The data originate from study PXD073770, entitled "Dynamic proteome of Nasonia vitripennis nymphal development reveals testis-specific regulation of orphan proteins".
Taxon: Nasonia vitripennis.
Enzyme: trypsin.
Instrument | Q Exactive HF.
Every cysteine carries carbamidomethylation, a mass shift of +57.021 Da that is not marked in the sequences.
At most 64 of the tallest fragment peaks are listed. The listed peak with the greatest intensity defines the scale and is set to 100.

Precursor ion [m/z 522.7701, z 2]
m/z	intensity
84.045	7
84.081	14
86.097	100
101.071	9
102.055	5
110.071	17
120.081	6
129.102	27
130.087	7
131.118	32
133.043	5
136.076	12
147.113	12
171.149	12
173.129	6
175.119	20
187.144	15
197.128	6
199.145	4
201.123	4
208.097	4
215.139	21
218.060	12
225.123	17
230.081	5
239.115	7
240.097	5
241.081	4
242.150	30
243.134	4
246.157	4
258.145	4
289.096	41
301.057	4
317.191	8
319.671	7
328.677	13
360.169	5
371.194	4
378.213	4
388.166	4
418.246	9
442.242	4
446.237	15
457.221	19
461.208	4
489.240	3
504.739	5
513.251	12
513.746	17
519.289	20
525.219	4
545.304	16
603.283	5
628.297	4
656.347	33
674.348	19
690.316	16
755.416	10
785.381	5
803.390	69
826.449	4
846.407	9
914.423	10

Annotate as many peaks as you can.
175.119 [y1 +R], 246.157 [y2 +A], 317.191 [y3 +A], 446.237 [y4 +E], 545.304 [y5 +V], 674.348 [y6 +E], 803.390 [y7 +E], 242.150 [b2 +LQ], 371.194 [b3 +E], 785.381 [y7-H2O], 914.423 [y8-NH3], 457.221 [y8-H2O^2+], 225.123 [b2-NH3], 84.045 [E-H2O immonium], 86.097 [L/I immonium], 101.071 [Q immonium], 102.055 [E immonium]

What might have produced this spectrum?
LQEEVEAAR (almost certain)

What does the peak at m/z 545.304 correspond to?
Ion: y5. m/z: 545.304. Corresponds to the last 5 residues (VEAAR), charge 1+.